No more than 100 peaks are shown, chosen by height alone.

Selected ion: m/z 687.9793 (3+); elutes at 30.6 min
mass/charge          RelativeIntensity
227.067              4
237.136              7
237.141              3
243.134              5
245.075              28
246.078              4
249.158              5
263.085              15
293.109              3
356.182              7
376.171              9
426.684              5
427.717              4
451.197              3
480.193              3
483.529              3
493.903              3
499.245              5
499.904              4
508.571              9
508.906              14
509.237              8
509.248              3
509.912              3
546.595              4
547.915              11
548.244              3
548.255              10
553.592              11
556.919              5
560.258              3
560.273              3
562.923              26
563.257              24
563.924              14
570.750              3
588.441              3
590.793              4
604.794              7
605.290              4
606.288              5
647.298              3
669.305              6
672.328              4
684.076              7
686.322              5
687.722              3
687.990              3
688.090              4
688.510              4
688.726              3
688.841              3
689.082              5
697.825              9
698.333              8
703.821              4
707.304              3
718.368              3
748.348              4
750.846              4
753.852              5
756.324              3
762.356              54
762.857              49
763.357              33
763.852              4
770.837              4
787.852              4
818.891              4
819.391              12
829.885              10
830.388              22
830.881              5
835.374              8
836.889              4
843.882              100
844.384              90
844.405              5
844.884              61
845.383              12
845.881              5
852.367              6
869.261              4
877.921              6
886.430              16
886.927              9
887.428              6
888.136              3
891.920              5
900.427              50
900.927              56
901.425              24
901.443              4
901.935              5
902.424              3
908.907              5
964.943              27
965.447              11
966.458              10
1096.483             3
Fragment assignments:
- 263.085: y2
- 376.171: y3
- 237.136: b2
- 560.258: b5
- 852.367: b7
- 426.684: b7²⁺
- 604.794: b10²⁺
- 697.825: b11²⁺
- 762.356: b12²⁺
- 843.882: b13²⁺
- 900.427: b14²⁺
- 964.943: b15²⁺
- 245.075: y2-H2O
- 356.182: b3-H2O
- 835.374: b13-NH3²⁺
- 891.920: b14-NH3²⁺
- 243.134: IE internal
- 246.078: y2-H2O 13C
- 762.857: b12²⁺ 13C
- 763.357: b12²⁺ 13C2
- 763.852: b12²⁺ 13C3
- 844.384: b13²⁺ 13C
- 844.884: b13²⁺ 13C2
- 845.383: b13²⁺ 13C3
- 900.927: b14²⁺ 13C
- 901.425: b14²⁺ 13C2
- 901.935: b14²⁺ 13C3
- 965.447: b15²⁺ 13C
Peptide matches:
1. HVHEGYEKDLWEYIED (prob. 99%)
Modified residues: none
Molecular formula: C94H128N22O31
Theoretical neutral mass: 2060.9116 Da
Matched intensity: 61%
Bond coverage: 9 of 15
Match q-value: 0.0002
Protein: E3 ubiquitin-protein ligase ARIH1 (Arih1, Q9Z1K5)
Position in protein: 540-555
Species: Mus musculus
Neutral mass: 2060.916 Da
Residues the ladder does not order: H1-V2, H3-G5, Y6-E7, K8-L10

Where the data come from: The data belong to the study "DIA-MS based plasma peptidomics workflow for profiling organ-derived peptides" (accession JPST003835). Derived from Mus musculus. Sample conditions: material: kidney; extract: endogenous peptide extract. Digestion: none; peptides measured without protease treatment. For these measurements the instrument was timsTOF HT.